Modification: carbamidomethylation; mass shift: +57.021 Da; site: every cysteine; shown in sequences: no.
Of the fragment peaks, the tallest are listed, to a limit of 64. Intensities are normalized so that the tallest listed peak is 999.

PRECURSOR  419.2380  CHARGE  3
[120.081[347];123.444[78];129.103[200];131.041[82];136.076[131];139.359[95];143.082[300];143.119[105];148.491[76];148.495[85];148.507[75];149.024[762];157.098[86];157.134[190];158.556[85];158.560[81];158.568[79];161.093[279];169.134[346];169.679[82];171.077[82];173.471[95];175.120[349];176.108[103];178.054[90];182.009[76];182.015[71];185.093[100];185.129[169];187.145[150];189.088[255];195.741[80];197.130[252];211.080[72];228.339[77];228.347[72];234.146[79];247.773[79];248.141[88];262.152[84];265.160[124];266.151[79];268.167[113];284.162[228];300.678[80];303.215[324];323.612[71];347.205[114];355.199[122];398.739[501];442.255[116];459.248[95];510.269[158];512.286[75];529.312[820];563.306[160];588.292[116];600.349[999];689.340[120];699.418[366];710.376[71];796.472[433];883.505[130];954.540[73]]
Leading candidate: STLASPVAPEKR
Probability correct: 0.99
PTMs: none | Chemical formula: C54H94N16O18 | Theoretical neutral mass: 1254.6932 Da | Precursor mass error: -0.8 ppm | Explained intensity: 58% | Backbone bonds with an ion: 9 of 11 | Source protein: Octaprenyl-diphosphate synthase (crtE, Q1Q3K6) | Taxon: Kuenenia stuttgartiensis | Measured neutral mass: 1254.692 Da | Residues whose order the peaks leave open: S1-T2, P9-E10
Fragment annotation:
int SP-CO	157.098
int LA-CO	157.134
a2	161.093
int PV-CO	169.134
b2-H2O	171.077
y1	175.120
int SP	185.093
int LA	185.129
b2	189.088
int PV	197.130
y4 2+	265.160
int PVA	268.167
b3-H2O	284.162
y5 2+	300.678
y2	303.215
b4-H2O	355.199
y7 2+	398.739
y8 2+	442.255
y4-NH3	512.286
y4	529.312
y5	600.349
y6	699.418
y7	796.472
y8	883.505
y9	954.540

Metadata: The material is from Candidatus Kuenenia stuttgartensis. Experimental condition: run type: fraction series; strain: CSTR1; material: cell extract; extract: size exclusion fraction F18 (0.5 mL); fraction: F18. Proteins were proteolysed with trypsin. How were the spectra acquired? On Orbitrap Fusion, using HCD.